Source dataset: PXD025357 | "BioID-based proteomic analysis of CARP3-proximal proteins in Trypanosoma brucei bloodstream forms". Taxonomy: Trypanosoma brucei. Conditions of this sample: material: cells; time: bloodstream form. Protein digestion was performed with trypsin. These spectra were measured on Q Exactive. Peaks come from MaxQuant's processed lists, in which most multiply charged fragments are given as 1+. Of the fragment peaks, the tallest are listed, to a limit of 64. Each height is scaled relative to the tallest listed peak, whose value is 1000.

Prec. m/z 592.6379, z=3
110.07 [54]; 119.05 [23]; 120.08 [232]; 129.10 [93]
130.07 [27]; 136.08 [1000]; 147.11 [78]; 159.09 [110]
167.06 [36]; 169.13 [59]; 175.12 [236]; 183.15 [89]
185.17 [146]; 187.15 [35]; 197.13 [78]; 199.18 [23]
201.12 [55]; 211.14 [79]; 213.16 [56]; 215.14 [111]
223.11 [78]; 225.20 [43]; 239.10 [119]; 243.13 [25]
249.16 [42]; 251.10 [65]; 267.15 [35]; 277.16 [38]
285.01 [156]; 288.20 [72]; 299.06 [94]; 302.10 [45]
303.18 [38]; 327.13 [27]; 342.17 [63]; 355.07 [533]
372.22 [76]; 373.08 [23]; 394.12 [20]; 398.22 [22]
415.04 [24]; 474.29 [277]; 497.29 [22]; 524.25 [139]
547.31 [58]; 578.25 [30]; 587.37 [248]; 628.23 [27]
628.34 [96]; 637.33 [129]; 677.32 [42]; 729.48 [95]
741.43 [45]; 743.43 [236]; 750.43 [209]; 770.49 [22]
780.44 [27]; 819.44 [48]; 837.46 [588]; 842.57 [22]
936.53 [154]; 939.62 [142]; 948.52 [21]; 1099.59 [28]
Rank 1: VLADDYYVSYLWLR
Est. probability: 0.99
Other possibilities: nothing close
Molecular formula: C86H122N18O23 | Monoisotopic mass: 1774.8930 Da | Mass error: -0.6 ppm | Explained intensity: 50% | Order not fixed by the main ion series: V1-L2, A3-Y6
Interpreted peaks: 136.08 immonium Y, 837.46 y6+, 474.29 y3+, 587.37 y4+, 175.12 y1+, 750.43 y5+, 936.53 y7+, 185.17 a2+, 159.09 immonium W, 223.11 int(SY-CO), 288.20 y2+, 251.10 int(SY), 213.16 b2+, 302.10 int(ADD), 249.16 int(YL-CO), 677.32 b6+, 277.16 int(YL), 1099.59 y8+, 327.13 int(YY), 394.12 int(DDY)